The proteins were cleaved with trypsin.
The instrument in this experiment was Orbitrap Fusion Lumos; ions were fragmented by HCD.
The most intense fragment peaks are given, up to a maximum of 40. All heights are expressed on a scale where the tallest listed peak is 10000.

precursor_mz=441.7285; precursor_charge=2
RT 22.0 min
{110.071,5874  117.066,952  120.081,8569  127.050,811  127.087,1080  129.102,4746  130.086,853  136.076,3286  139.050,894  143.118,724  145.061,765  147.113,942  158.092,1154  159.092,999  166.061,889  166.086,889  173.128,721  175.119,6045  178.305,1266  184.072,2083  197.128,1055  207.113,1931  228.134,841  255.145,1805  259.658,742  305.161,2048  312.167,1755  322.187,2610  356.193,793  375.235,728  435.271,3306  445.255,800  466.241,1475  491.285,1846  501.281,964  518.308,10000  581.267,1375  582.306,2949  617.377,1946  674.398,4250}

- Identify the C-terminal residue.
  R (arginine).

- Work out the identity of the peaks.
  175.119  y1
322.187  y2
435.271  y3
582.306  y4
145.061  b2
158.092  y1-NH3
305.161  y2-NH3
518.308  y4-CH4SO
617.377  y5-CH4SO
674.398  y6-CH4SO
127.050  b2-H2O
184.072  b3-H2O
117.066  a2
120.081  immonium F

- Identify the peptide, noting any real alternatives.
  GSGVM[Oxidation]IFR
Assignment confidence: 99%

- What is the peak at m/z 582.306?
  The peak at m/z 582.306 is the ion y4, which here means the last 4 residues (MIFR), charge 1+.

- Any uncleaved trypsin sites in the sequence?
  Missed cleavages: none.